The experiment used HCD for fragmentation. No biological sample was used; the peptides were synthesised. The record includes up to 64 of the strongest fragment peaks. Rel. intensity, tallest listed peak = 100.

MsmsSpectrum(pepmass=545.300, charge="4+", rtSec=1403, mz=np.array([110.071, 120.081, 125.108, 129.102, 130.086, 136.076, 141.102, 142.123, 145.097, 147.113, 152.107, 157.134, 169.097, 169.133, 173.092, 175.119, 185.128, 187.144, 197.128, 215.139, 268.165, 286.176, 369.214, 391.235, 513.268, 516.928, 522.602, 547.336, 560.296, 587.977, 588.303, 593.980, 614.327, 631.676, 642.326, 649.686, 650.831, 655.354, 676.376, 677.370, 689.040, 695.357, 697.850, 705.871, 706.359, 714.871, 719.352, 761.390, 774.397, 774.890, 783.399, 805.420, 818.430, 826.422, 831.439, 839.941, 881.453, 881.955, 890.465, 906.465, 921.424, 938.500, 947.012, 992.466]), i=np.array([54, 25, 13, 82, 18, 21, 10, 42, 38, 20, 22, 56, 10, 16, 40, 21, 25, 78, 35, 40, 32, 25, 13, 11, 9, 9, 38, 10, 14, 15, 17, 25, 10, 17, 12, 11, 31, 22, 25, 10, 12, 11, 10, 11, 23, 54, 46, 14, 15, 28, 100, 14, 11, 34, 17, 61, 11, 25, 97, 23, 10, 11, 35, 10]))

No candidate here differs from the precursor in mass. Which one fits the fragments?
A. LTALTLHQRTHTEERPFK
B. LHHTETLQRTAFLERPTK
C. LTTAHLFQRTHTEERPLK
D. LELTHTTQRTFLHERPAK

Select A (LTALTLHQRTHTEERPFK).

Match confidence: almost certain, 99%
Fragment assignments:
y1: 147.113
y3: 391.235
y4: 547.336
y5: 676.376
y6: 805.420
y7: 906.465
y11 2+: 714.871
y12 2+: 783.399
y12 3+: 522.602
y13 2+: 839.941
y13 3+: 560.296
y14 2+: 890.465
y14 3+: 593.980
y15 2+: 947.012
y15 3+: 631.676
y16 3+: 655.354
y17 3+: 689.040
b2: 215.139
b3: 286.176
y1-H2O: 129.102
y1-NH3: 130.086
y8-H2O 2+: 513.268
y10-NH3 2+: 642.326
y11-H2O 2+: 705.871
y11-NH3 2+: 706.359
y12-H2O 2+: 774.397
y12-NH3 2+: 774.890
y14-H2O 2+: 881.453
y14-NH3 2+: 881.955
y15-NH3 2+: 938.500
b2-H2O: 197.128
b3-H2O: 268.165
a2: 187.144
internal TA-CO: 145.097
internal AL-CO: 157.134
internal TA: 173.092
internal AL: 185.128
imm(H): 110.071
imm(F): 120.081